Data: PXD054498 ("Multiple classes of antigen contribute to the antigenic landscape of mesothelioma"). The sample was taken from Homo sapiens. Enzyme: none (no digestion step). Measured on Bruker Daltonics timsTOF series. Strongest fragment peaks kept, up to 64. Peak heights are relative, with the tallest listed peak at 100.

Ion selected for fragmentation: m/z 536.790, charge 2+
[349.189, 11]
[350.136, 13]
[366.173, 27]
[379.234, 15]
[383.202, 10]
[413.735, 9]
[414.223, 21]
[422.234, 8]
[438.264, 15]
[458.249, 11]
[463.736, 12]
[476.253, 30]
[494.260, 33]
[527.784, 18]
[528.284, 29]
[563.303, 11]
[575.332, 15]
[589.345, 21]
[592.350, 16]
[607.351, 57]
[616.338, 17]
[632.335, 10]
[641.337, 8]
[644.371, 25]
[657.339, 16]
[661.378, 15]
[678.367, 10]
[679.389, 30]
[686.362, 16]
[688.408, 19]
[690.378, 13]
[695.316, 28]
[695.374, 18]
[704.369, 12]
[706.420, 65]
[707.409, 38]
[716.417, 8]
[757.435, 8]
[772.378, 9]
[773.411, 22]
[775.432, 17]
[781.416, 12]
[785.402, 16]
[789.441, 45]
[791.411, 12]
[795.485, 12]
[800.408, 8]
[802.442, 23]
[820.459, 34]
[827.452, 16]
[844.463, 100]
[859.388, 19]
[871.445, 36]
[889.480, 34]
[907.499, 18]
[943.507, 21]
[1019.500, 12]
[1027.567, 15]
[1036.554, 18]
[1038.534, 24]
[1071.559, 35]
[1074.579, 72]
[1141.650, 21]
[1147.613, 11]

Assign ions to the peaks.
350.136 y3-NH3
366.173 b3
413.735 y7-H2O²⁺
414.223 y7-NH3²⁺
476.253 b4-H2O
494.260 b4
527.784 precursor-H2O²⁺
528.284 precursor-NH3²⁺
589.345 b5-H2O
607.351 b5
688.408 b6-H2O
690.378 y6-NH3
706.420 b6
707.409 y6
802.442 b7-H2O
820.459 b7
844.463 y7
889.480 b8-H2O
907.499 b8

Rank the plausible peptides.
EVHKIVNSF
Confidence in the match: secure

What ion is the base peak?
m/z 844.463: y7, the last 7 residues (HKIVNSF), charge 1+.

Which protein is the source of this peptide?
FHF complex subunit HOOK interacting protein 2A (FHIP2A, Q5W0V3), residues 564 to 572.

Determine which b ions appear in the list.
b3, b4, b5, b6, b7 and b8.

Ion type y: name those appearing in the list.
y6 and y7.